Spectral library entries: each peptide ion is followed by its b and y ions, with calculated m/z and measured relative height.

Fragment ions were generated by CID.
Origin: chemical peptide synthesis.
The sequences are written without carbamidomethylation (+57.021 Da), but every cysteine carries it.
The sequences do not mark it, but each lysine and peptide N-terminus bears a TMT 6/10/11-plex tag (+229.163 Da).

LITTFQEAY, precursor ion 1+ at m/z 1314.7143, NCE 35
456.338	9	b2
557.386	9	b3
657.288	6	y5
658.434	13	b4
805.502	17	b5
933.561	32	b6
1062.603	70	b7
1133.640	100	b8

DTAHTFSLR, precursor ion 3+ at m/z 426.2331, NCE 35
175.119	30	y1
288.203	12	y2
312.179	4	y5++
327.674	86	b4++
345.197	35	b1
375.235	22	y3
378.198	63	b5++
380.709	35	y6++
416.227	11	y7++
446.245	7	b2
451.732	6	b6++
466.751	30	y8++
495.248	12	b7++
517.282	71	b3
522.303	58	y4
551.790	21	b8++
623.351	100	y5
654.341	7	b4
760.410	2	y6

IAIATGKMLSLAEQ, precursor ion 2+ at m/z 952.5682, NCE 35
343.254	7	b1
414.291	12	b2
527.375	12	b3
557.373	8	b7++
598.413	9	b4
622.894	12	b8++
679.436	28	b9++
699.460	6	b5
722.952	42	b10++
756.482	3	b6
779.494	38	b11++
815.012	62	b12++
879.534	100	b13++
1113.740	4	b7
1148.655	2	y8
1205.676	6	y9
1244.780	4	b8
1306.724	7	y10
1357.864	5	b9
1377.761	11	y11
1444.896	2	b10
1490.845	4	y12
1561.882	7	y13

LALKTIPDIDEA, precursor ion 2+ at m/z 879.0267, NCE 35
343.254	3	b1
414.291	5	b2
527.375	6	b3
549.886	33	b6++
655.926	78	b8++
659.288	15	y6
712.468	11	b9++
769.982	73	b10++
772.372	4	y7
834.503	100	b11++
884.633	3	b4
985.681	7	b5
1098.765	24	b6
1230.678	3	y9
1343.762	2	y10
1414.799	2	y11

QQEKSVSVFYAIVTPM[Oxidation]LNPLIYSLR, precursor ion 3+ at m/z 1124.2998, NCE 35
375.235	1	y3
431.263	1	y7++
530.314	2	b5++
538.298	8	y4
544.827	3	y9++
579.848	2	b6++
615.330	3	b3
618.344	2	y10++
623.364	5	b7++
651.382	2	y5
666.871	16	y11++
672.898	5	b8++
717.395	5	y12++
746.432	13	b9++
764.466	3	y6
766.929	1	y13++
823.471	5	y14++
827.964	21	b10++
858.990	1	y15++
861.519	17	y7
863.482	52	b11++
920.024	93	b12++
940.521	7	y16++
969.559	100	b13++
972.588	4	b4
975.562	10	y8
1014.055	4	y17++
1020.083	80	b14++
1059.620	13	b5
1063.590	2	y18++
1068.609	9	b15++
1088.646	29	y9
1107.106	9	y19++
1142.127	5	b16++
1158.688	4	b6
1198.669	5	b17++
1255.690	12	b18++
1304.216	4	b19++
1332.734	74	y11
1344.789	4	b8
1360.759	7	b20++
1378.785	4	y22++
1417.301	8	b21++
1433.782	45	y12
1443.306	1	y23++
1491.857	1	b9
1498.832	14	b22++
1532.850	30	y13
1542.348	4	b23++
1598.890	3	b24++
1645.935	8	y14
1654.921	3	b10
1716.972	5	y15
1725.958	2	b11
1839.042	2	b12
1880.035	2	y16
1938.110	5	b13

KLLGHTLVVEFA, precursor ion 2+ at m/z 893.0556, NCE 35
554.866	13	b6++
587.428	2	b1
611.408	35	b7++
660.942	74	b8++
700.512	2	b2
710.476	47	b9++
774.997	100	b10++
813.596	5	b3
848.532	31	b11++
870.618	3	b4
1007.677	3	b5
1108.724	2	b6
1221.808	1	b7
1320.877	1	b8

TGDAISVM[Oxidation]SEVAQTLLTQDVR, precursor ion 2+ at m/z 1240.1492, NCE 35
503.266	100	b3
574.303	22	b4
618.321	22	y5
687.387	33	b5
731.405	22	y6
774.419	22	b6
844.489	11	y7
873.488	44	b7
945.536	22	y8
1020.523	22	b8
1073.595	22	y9
1144.632	33	y10
1335.666	22	b11
1372.743	11	y12
1406.703	11	b12
1459.775	22	y13
1534.762	11	b13
1606.811	22	y14
1792.911	33	y16
1977.032	33	y18